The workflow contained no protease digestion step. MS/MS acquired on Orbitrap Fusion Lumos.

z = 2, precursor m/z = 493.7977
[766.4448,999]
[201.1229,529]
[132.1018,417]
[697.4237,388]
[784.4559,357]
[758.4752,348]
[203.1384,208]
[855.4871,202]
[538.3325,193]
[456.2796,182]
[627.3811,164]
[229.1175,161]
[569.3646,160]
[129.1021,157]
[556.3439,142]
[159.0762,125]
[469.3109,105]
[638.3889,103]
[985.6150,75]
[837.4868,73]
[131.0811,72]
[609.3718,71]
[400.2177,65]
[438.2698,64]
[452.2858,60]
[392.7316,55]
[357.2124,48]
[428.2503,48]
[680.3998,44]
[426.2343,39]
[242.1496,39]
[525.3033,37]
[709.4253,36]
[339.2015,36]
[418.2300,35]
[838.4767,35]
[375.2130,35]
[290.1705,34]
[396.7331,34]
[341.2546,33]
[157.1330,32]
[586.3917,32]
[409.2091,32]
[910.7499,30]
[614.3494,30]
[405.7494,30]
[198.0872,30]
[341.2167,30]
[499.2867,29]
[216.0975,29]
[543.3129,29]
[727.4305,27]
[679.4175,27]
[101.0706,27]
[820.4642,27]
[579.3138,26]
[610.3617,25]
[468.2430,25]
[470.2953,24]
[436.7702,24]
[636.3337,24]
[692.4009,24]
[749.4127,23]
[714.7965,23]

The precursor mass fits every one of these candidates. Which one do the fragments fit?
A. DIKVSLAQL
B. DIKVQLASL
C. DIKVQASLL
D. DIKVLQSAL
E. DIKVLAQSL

DIKVLQSAL, candidate D.

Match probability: 99%
Fragment matches: 132.1018 is y1 | 203.1384 is y2 | 290.1705 is y3 | 418.2300 is y4 | 758.4752 is y7 | 229.1175 is b2 | 357.2124 is b3 | 456.2796 is b4 | 569.3646 is b5 | 697.4237 is b6 | 784.4559 is b7 | 392.7316 is b7^2 | 855.4871 is b8 | 428.2503 is b8^2 | 400.2177 is y4-H2O | 339.2015 is b3-H2O | 438.2698 is b4-H2O | 679.4175 is b6-H2O | 680.3998 is b6-NH3 | 766.4448 is b7-H2O | 837.4868 is b8-H2O | 201.1229 is a2 | 131.0811 is int SA-CO | 159.0762 is int SA | 198.0872 is int QS-H2O | 216.0975 is int QS | 242.1496 is int LQ | 341.2167 is int VLQ | 341.2546 is int IKV | 469.3109 is int KVLQ | 101.0706 is imm(Q)